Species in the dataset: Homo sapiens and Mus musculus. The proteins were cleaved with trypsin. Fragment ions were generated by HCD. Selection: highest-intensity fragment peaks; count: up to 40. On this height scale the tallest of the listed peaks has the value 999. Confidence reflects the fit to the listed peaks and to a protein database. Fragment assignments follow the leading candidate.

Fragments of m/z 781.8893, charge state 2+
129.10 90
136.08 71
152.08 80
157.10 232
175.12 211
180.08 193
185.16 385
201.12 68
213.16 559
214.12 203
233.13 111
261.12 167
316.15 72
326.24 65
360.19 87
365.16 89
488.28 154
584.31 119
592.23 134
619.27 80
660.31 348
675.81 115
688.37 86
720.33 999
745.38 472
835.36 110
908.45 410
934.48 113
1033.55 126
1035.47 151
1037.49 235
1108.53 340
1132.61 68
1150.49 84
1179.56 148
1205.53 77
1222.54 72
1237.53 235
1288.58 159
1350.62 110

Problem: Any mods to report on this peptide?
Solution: Yes. Modification entry: carbamidomethylation on C10 and carbamidomethylation on C11.

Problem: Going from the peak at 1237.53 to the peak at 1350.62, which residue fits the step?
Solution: A gap of 113.09 fits leucine or isoleucine (L/I), residue mass 113.08.

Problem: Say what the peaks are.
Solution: y5+ 720.33, y6+ 835.36, y8+ 1035.47, y9+ 1150.49, y10+ 1237.53, y10++ 619.27, y11+ 1350.62, y11++ 675.81, b2+ 213.16, b3+ 326.24, y1-H2O+ 129.10, a2+ 185.16, int. ISD 316.15

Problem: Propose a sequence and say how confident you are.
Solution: VLISDSLDPC[Carbamidomethyl]C[Carbamidomethyl]RK (0.99)

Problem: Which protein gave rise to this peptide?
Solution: D-3-phosphoglycerate dehydrogenase (PHGDH, O43175, Homo sapiens), residues 9 to 21 (shared; other genes: 1).

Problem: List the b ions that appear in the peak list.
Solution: b2 and b3.